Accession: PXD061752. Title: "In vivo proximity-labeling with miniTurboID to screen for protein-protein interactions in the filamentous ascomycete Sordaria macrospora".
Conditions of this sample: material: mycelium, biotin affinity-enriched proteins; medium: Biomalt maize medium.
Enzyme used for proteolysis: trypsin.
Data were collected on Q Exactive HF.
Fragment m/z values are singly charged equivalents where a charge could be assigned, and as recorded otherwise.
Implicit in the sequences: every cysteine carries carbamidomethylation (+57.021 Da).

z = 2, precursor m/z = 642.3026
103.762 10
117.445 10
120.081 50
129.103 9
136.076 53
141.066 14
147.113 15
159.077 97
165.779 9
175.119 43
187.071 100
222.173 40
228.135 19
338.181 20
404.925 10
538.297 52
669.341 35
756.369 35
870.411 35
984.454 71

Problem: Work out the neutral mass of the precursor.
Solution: First m/z − 1.00728, then × 2: 1282.591 Da.

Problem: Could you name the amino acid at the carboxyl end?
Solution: Arginine, R.

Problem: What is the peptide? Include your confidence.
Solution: DALNNSMSLYR, high, 90%

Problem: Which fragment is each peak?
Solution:
* 136.08 = Imm-Y
* 159.08 = a2
* 175.12 = y1
* 187.07 = b2
* 228.14 = LN internal
* 338.18 = y2
* 538.30 = y4
* 669.34 = y5
* 756.37 = y6
* 870.41 = y7
* 984.45 = y8

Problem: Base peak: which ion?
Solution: m/z 187.071 is labelled b2, which refers to the first 2 residues (DA), charge 1+.

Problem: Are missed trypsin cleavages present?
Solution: Missed cleavages: none.

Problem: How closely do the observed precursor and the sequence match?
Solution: Since the calculated m/z is 642.3061, the error works out to -5.4 ppm.